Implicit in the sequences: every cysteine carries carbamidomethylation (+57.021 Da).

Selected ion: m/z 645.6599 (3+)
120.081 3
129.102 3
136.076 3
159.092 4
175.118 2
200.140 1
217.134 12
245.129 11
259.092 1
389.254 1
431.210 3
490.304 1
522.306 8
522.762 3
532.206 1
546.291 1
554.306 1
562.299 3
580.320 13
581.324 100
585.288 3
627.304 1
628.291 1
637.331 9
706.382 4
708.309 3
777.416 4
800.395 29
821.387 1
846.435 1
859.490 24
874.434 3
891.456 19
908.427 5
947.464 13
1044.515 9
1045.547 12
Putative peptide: KFITTDANPFYDSFIR, probability 99%
Mods: none
Error: +0.2 ppm
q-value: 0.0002
Neutral mass: 1933.958 Da
Stretches of unproven order: K1-I3, T5-D6, S13-I15
Explained peaks: immonium F (120.081), immonium Y (136.076), y1+ (175.118), b3+ (389.254), b4+ (490.304), y4+ (522.306), y8++ (522.762), y5+ (637.331), b6+ (706.382), b7+ (777.416), y6+ (800.395), b8-NH3+ (874.434), b8+ (891.456), y7+ (947.464), y8+ (1044.515)

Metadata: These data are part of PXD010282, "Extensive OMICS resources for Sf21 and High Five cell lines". The study's record names Spodoptera frugiperda and Trichoplusia ni. Conditions of this sample: strain: High Five; material: cells; extract: tryptic peptides, high pH reversed-phase prefractionated; method: MaxQuant Andromeda peak list, HCD FTMS. Protein digestion was performed with trypsin. The peak lists were processed by MaxQuant, which moves fragments of known charge to their 1+ m/z.